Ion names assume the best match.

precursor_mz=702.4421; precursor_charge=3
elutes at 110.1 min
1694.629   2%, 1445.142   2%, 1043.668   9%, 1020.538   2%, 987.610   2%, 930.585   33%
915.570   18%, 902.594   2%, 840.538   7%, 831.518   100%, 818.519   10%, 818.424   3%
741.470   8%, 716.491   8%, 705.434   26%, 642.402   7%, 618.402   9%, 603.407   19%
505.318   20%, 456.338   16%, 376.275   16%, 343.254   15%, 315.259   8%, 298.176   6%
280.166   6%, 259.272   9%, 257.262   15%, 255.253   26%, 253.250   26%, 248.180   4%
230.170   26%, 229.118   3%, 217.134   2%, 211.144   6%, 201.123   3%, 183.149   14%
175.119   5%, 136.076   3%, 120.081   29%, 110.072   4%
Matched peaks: y1 (376.28) | y2 (505.32) | y3 (618.40) | y4 (705.43) | y5 (818.52) | y6 (915.57) | b1 (343.25) | b2 (456.34) | b3 (603.41) | b4 (716.49) | b5 (831.52) | b6 (930.59) | b7 (1043.67) | a1 (315.26) | a6 (902.59) | internal-PL-CO (183.15) | internal-LS (201.12) | internal-PL (211.14) | internal-LD (229.12) | internal-PLS-H2O (280.17) | internal-PLS (298.18) | immonium F (120.08) | cleaved tag (230.17)
Peptide matches:
#1 (tmt)-ILFLDVIFPLSLEK(tmt) - 0.99
Elemental formula: C98[13C]8H171N17[15N]2O24
Theoretical neutral mass: 2104.2953 Da
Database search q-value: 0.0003
From protein: UDP-glucose:glycoprotein glucosyltransferase (KIW84_015835, A0A9D5H185)
Protein positions: 1404-1417
Measured neutral mass: 2104.304 Da

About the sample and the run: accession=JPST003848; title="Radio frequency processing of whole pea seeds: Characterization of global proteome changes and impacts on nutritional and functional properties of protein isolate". The specimen is from Lathyrus oleraceus subsp. oleraceus. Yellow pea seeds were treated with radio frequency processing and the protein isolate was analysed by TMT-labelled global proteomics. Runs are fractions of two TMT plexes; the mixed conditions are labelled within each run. Sample conditions: material: seed protein isolate. Protease: trypsin. Instrument = Q Exactive.